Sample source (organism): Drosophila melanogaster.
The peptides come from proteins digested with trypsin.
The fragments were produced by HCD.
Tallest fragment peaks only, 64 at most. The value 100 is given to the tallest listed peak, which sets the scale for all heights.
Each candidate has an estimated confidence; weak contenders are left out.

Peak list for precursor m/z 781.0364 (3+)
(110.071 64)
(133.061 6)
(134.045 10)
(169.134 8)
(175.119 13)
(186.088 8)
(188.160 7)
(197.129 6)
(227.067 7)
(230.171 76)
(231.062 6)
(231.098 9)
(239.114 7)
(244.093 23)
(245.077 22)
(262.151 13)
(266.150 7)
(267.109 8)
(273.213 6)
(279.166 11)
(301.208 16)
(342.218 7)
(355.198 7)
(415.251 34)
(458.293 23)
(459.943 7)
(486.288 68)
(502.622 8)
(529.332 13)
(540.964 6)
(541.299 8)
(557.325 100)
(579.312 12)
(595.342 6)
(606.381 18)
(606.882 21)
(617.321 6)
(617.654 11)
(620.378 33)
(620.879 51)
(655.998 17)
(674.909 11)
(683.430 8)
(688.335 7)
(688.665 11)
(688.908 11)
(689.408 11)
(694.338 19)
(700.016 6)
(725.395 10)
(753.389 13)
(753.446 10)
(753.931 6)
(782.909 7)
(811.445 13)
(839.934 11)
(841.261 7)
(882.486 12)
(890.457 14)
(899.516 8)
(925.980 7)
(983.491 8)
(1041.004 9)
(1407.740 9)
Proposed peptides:
1. (tmt)-ANAAPVEK(tmt)HEDNDDDQD (near certain)
Mods: a TMT 6/10/11-plex tag on the N-terminus and a TMT 6/10/11-plex tag on K8
Intensity explained: 57%
Bonds covered: 9 of 16
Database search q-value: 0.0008
From protein: Chromosomal protein D1 (D1, P22058)
Protein positions: 226-242
Precursor neutral mass: 2340.087 Da
Cleavage: one end was not made by the enzyme
Order not shown by the fragments: P5-V6, E10-Q16
Ions assigned: 110.071 -> H immonium, 134.045 -> y(1), 169.134 -> int(PV-CO), 186.088 -> int(NA), 197.129 -> int(PV), 230.171 -> intact tag, 231.062 -> int(DD), 239.114 -> int(HE-CO), 244.093 -> y(2)-H2O, 245.077 -> y(2)-NH3, 267.109 -> int(HE), 273.213 -> a(1), 301.208 -> b(1), 415.251 -> b(2), 458.293 -> a(3), 486.288 -> b(3), 529.332 -> a(4), 557.325 -> b(4), 620.378 -> b(8)^2, 683.430 -> int(PVEK(tmt)), 688.908 -> b(9)^2, 689.408 -> b(9)^2 isotope, 753.446 -> b(6), 882.486 -> b(7)